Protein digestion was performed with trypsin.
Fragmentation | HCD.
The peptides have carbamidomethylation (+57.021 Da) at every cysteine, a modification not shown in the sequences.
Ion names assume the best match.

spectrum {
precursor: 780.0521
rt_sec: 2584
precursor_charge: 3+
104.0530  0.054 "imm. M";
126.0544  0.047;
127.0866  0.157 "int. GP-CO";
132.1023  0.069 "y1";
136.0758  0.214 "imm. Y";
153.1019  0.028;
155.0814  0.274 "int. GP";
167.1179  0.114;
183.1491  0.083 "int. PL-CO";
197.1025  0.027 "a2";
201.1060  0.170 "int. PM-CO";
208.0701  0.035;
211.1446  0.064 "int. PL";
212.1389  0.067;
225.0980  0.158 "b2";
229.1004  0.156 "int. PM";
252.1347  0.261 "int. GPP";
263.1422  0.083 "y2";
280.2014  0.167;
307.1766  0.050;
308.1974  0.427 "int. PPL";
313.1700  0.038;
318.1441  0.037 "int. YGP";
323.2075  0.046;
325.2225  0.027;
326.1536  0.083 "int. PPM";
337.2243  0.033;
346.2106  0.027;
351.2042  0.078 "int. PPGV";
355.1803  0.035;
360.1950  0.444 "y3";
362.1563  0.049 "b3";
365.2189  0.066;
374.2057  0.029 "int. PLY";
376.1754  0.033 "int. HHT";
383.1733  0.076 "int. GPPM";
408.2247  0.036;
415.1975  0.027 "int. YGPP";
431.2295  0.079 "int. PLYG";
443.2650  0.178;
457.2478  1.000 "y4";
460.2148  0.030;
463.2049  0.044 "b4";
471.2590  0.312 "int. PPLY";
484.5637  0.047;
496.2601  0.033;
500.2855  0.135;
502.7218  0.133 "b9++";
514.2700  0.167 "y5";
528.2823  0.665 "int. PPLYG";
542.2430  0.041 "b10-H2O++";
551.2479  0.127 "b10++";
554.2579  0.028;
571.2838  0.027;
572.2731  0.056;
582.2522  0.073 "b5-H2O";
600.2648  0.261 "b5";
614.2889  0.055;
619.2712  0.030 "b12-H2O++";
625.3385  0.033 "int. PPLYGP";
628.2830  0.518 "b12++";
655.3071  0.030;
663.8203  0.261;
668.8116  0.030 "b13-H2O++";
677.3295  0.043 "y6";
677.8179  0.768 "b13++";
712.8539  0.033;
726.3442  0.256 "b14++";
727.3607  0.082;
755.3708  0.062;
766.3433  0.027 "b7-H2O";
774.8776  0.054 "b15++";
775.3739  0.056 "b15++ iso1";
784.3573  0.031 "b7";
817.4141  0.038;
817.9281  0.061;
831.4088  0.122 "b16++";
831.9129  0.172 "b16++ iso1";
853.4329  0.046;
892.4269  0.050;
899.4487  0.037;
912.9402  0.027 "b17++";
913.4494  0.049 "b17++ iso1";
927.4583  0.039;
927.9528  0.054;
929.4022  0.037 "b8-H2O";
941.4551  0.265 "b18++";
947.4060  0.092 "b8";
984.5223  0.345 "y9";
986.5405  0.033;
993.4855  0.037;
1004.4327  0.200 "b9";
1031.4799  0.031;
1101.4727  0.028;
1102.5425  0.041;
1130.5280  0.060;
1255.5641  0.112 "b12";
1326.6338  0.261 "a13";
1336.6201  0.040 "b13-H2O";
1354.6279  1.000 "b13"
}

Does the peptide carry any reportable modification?
No.

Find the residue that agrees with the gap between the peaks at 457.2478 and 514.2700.
Subtraction gives 57.0222, which matches the residue mass of glycine (G) (57.0215).

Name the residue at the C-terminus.
Leucine or isoleucine [L/I].

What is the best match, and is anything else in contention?
* SHHTHPSYGPPGVPPLYGPPML, 99%

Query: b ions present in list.
b2, b3, b4, b5, b7, b8, b9, b10, b12, b13, b14, b15, b16, b17 and b18.